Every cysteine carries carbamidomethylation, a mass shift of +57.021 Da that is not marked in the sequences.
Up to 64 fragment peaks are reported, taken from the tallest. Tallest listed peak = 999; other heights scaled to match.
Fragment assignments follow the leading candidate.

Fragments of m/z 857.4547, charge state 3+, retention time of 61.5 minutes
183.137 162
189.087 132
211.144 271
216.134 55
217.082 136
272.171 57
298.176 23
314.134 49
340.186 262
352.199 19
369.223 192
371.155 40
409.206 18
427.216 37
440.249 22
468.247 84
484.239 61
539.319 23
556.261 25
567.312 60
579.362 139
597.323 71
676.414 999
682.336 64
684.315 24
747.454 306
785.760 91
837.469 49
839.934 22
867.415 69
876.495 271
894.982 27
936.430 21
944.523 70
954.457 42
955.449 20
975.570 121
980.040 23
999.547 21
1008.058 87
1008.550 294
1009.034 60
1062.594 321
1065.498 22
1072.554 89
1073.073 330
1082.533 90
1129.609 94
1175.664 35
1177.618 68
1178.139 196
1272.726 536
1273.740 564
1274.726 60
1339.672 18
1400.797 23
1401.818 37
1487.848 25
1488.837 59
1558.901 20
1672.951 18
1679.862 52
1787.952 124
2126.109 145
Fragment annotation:
272.171  y2 +PR
369.223  y3 +P
579.362  y5 +PL
676.414  y6 +P
747.454  y7 +A
876.495  y8 +E
975.570  y9 +V
1062.594  y10 +S
1175.664  y11 +I
1272.726  y12 +P
1487.848  y14 +SK
1558.901  y15 +A
1672.951  y16 +N
1787.952  y17 +D
1008.058  y20++ +GAV
1072.554  y21++ +E
1177.618  y23++ +PL
217.082  b2 +SE
314.134  b3 +P
427.216  b4 +L
556.261  b5 +E
684.315  b7 +GA
352.199  y3-NH3
999.547  y20-NH3++
2126.109  y21-H2O
409.206  b4-H2O
1065.498  b11-H2O
189.087  a2
211.144  int. PL
216.134  int. SK
298.176  int. PIS
340.186  int. EPL
468.247  int. PLEGA
567.312  int. PLEGAV
597.323  int. PISVEA
1273.740  y12 13C
Ranked matches:
  SEPLEGAVDNASKPISVEAPPLPPR, secure, 99%
Modifications: none
Formula: C113H184N30O38
Protein: ubiquitinyl hydrolase 1 (SMACR_08750, A0A8S9A009)
Position in protein: 680-704
Protein's organism: Sordaria macrospora
Measured neutral mass: 2569.342 Da
Residues whose order the peaks leave open: S1-E2, G6-A7, S12-K13, P21-L22, P24-R25

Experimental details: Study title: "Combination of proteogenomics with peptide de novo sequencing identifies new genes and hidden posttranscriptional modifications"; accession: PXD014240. Sample from Sordaria macrospora. Conditions of this sample: strain: R19027 (wild type); genotype: wild type; genome: PRJNA391581; material: mycelium; time: 7 days; medium: BMM liquid medium; method: trypsin digestion, pH 8. The digest was prepared with trypsin.